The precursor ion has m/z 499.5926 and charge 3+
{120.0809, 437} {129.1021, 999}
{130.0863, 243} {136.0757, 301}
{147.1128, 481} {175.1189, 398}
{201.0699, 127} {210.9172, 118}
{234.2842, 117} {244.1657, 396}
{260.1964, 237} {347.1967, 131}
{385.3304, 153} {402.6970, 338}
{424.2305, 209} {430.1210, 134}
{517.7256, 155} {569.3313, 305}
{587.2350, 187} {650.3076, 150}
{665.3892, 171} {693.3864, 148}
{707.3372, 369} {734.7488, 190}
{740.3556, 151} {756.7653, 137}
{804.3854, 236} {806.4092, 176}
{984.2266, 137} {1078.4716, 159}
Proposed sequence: KLHGWAPGPDYQK - 0.90
Chemical formula: C70H101N19O18
Calculated mass: 1495.7572 Da
Precursor error: -0.8 ppm
Explained intensity: 50%
Bond coverage: 4 of 12
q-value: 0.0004
Measured neutral mass: 1495.756 Da
Order not fixed by the main ion series: K1-A6, P9-Q12
Fragment matches: 147.1128: y1, 650.3076: y5, 707.3372: y6, 804.3854: y7, 402.6970: y7^2+, 693.3864: b6, 347.1967: b6^2+, 424.2305: b8^2+, 129.1021: y1-H2O, 130.0863: y1-NH3, 665.3892: a6, 136.0757: imm(Y)

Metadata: The sample is from Homo sapiens. The sample: strain: MDA-MB-231; material: cell lysate; extract: RNA pull-down with biotinylated antisense probe, on-bead tryptic digest. Digestion enzyme: trypsin. MS instrument: Orbitrap Exploris 480 | fragmentation: HCD.